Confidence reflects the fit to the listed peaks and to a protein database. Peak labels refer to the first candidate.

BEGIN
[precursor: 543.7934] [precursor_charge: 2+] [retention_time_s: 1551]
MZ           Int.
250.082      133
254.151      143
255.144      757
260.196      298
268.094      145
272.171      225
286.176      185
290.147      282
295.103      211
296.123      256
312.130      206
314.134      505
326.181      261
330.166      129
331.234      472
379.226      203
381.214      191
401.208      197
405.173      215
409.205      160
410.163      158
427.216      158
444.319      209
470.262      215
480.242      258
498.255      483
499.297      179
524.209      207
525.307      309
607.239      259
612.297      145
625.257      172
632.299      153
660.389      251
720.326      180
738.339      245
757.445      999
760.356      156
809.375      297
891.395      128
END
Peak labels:
- 260.196: y2
- 286.176: TLA internal
- 296.123: PDT-H2O internal
- 312.130: b3-H2O
- 314.134: PDT internal
- 330.166: DTL internal
- 331.234: y3
- 379.226: y7++
- 410.163: b4-NH3
- 427.216: PDTL internal
- 444.319: y4
- 498.255: PDTLA internal
- 524.209: b5-H2O
- 625.257: b6-H2O
- 660.389: y6
- 738.339: b7-H2O
- 757.445: y7
- 809.375: b8-H2O
Best match: QSNPDTLALK (99%)
Modified residues: none; Error: +0.5 ppm; Bonds covered: 5 of 9; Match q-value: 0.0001; Source protein: Emb2734 (AXX17_At5g19740, A0A178UQ41); Location: 51-60; Protein's organism: Arabidopsis thaliana; Residues whose order the peaks leave open: Q1-N3, D5-T6, L9-K10

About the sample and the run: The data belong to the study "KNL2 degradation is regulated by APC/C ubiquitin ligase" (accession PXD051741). The biological material was derived from Arabidopsis thaliana. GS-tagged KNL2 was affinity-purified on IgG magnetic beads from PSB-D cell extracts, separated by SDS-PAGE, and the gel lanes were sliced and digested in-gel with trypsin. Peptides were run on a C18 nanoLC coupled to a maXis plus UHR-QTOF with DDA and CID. Recorded for this sample: extract: IgG bead affinity purification, in-gel tryptic digest. The digestion used trypsin. Acquisition instrument: maXis.